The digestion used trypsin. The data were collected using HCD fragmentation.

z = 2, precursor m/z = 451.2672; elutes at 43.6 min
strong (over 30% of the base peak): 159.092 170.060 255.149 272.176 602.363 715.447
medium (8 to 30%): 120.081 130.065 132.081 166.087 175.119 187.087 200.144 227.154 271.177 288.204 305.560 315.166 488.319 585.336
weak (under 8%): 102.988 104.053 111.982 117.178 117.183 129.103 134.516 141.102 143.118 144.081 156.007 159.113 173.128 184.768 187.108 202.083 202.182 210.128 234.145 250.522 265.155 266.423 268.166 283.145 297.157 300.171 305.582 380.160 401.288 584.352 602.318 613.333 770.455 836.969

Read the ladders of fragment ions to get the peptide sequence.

A neutral mass of 900.520 Da follows from the precursor at m/z 451.2672 with charge 2+.

From a start of water plus a proton (19.018), the y ions read from the C-terminal end:
y1 175.119: +156.101 = R
y2 288.204: +113.085 = L/I
y3 401.288: +113.084 = L/I
y4 488.319: +87.031 = S
y5 602.363: +114.044 = N
y6 715.447: +113.084 = L/I
From the last y ion to the intact peptide (MH+): 186.08 = W

Spectrum assigned to WINSIIR (calc. 900.518 Da). These steps cannot tell L from I.

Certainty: secure
What each peak is: y5+ = 602.363, a2+ = 272.176, W immonium = 159.092, y6+ = 715.447, y4+ = 488.319, y1+ = 175.119, y2+ = 288.204, internal INS = 315.166, y5-NH3+ = 585.336, y2-NH3+ = 271.177, internal INS-H2O = 297.157, b2+ = 300.171, y5-H2O+ = 584.352, y3+ = 401.288, internal NS = 202.083